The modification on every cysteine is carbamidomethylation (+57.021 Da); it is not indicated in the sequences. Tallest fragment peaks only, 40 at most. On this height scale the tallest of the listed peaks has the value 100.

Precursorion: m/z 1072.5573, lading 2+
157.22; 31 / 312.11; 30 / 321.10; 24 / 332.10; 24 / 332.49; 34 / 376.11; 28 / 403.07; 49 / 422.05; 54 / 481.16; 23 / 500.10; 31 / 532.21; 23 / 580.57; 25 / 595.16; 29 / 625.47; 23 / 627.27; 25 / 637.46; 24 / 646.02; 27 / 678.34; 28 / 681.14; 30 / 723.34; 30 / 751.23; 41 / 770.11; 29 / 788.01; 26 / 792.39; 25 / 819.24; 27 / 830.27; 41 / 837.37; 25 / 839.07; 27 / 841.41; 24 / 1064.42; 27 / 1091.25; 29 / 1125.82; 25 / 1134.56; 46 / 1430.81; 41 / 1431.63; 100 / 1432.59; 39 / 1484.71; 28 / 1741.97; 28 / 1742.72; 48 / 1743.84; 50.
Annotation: {"a2 or y1-H2O": 157.22, "b3": 332.10, "y3-NH3": 376.11, "b4": 403.07, "b5": 500.10, "y6": 770.11, "parent-NH3++": 1064.42, "y12": 1430.81, "y15": 1741.97}
Best hit: SPFAPTLPSLSYLVYDFAR (prob. 90%)
Theoretical neutral mass: 2143.0990 Da | Mass error: +0.5 ppm | Matched intensity: 22% | From protein: Phosphate transport system permease protein PstA (Tery_3539, Q10YP8) | Residues: 240-258 | Measured neutral mass: 2143.100 Da | Order not fixed by the main ion series: S1-F3, T6-L7, P8-L13, V14-R19

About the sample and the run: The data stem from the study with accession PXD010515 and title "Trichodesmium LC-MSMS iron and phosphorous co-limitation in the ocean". This sample is of Trichodesmium erythraeum IMS101 origin. Sample details: strain: IMS101. Proteolysis was carried out with trypsin. Source instrument: Orbitrap Fusion. Low-resolution MS/MS; allow 0.5 m/z on fragment masses.